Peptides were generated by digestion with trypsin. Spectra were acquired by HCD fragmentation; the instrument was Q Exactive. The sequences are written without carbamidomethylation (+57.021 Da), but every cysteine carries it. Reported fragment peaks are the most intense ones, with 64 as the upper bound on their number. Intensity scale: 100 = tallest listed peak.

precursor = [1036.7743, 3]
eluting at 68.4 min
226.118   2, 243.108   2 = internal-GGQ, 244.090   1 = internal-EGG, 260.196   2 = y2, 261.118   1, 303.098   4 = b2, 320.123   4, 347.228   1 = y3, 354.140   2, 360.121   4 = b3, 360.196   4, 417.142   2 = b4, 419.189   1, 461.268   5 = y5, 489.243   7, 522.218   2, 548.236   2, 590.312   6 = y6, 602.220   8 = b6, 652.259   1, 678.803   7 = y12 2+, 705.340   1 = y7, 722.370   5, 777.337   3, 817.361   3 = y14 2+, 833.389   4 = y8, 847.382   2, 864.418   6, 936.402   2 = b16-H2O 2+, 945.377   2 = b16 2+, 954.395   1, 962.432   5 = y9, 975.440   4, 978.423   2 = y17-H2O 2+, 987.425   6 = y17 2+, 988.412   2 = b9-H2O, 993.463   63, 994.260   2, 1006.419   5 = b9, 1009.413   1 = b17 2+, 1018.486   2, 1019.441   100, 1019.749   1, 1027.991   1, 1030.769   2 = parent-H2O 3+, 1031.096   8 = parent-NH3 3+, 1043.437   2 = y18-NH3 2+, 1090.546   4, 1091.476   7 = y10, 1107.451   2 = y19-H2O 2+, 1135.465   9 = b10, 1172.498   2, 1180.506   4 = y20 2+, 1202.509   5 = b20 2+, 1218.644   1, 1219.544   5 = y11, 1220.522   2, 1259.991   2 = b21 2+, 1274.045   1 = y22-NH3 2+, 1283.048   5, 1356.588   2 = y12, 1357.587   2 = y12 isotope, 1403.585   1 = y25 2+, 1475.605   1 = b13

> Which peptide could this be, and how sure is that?
* (ac)-MEGGQGFKEEPQDNYHQEEQDEGGSLK (very high)

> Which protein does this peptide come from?
K Homology domain-containing protein (NEMVEDRAFT_v1g170326, A7SGC0), residues 1 to 27.

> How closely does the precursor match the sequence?
Against the calculated m/z of 1036.7756, the error is -1.3 ppm.

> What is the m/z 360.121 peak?
Assignment for m/z 360.121: b3, i.e. the first 3 residues (MEG), charge 1+.